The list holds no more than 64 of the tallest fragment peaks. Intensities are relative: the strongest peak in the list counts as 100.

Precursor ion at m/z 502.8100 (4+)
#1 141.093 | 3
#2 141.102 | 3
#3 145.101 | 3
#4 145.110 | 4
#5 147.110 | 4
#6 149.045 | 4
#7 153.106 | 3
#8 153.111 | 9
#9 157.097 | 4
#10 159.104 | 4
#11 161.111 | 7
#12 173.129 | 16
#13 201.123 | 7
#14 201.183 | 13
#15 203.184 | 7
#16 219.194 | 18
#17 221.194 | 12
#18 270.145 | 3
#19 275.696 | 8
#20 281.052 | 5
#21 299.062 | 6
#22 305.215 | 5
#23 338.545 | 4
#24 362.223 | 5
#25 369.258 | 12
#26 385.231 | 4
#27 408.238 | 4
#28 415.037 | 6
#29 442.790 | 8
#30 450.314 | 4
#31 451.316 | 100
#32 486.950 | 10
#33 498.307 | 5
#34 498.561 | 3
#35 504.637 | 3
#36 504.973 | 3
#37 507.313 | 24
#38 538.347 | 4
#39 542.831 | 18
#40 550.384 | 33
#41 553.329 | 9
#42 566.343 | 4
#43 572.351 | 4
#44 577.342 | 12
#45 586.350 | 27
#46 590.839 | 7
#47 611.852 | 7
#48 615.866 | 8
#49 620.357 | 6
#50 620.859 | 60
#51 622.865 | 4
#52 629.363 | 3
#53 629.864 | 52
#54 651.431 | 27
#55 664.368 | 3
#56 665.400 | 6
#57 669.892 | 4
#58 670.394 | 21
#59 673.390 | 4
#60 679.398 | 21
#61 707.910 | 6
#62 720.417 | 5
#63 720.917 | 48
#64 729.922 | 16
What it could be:
1) [iTRAQ8plex]-K[iTRAQ8plex]FEASSVTVK[iTRAQ8plex]	99%
Matched intensity: 68%; Measured neutral mass: 2007.211 Da
What each peak is: 173.129 -> VT-CO internal, 201.123 -> VT internal, 275.696 -> y2++, 305.215 -> tag ion, 369.258 -> b1++, 442.790 -> b2++, 451.316 -> y1, 498.307 -> y7++, 507.313 -> b3++, 542.831 -> b4++, 550.384 -> y2, 577.342 -> b5-H2O++, 586.350 -> b5++, 620.859 -> b6-H2O++, 629.864 -> b6++, 651.431 -> y3, 670.394 -> b7-H2O++, 679.398 -> b7++, 720.917 -> b8-H2O++, 729.922 -> b8++

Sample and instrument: The sample was obtained from Phaeodactylum tricornutum. Instrument of acquisition: LTQ Orbitrap Velos.